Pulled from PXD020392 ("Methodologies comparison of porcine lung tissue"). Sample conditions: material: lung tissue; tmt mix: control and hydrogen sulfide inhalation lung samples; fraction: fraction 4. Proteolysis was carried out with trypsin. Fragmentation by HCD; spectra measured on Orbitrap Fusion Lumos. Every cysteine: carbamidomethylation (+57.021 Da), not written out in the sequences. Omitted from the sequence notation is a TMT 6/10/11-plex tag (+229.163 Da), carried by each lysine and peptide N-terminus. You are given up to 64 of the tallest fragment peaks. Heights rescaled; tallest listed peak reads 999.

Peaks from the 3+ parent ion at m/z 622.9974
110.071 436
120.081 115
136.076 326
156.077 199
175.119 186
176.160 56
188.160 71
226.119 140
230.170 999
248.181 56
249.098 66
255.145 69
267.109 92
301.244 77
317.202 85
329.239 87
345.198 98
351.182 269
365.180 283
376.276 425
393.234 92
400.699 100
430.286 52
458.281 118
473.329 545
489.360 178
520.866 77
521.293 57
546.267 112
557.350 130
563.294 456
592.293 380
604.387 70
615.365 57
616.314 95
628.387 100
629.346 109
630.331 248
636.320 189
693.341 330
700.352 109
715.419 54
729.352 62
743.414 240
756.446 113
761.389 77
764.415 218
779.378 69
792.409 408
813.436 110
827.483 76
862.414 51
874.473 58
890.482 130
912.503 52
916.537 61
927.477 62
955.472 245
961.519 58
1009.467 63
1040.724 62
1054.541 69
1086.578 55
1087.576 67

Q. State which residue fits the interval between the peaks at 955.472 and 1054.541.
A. Delta = 99.069; match: valine (V) (residue mass 99.068).

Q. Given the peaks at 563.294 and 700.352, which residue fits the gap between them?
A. Spacing 137.058 -> histidine (H), residue mass 137.059.

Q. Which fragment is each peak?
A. y1 (175.119), y4 (563.294), y5 (700.352), y6 (813.436), y7 (912.503), b1 (393.234), b2 (521.293), b3 (636.320), b4 (693.341), b5 (792.409), b6 (955.472), b7 (1054.541), y4-NH3 (546.267), a5 (764.415), a6 (927.477), immonium H (110.071), immonium Y (136.076), intact tag (230.170)

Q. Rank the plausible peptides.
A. YQDGVYVLHPQYR, 0.99

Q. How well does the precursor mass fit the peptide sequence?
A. The theoretical value, m/z 622.9949, yields a relative error of +4.1 ppm.

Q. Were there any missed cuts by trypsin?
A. None.

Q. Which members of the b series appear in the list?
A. b1, b2, b3, b4, b5, b6 and b7.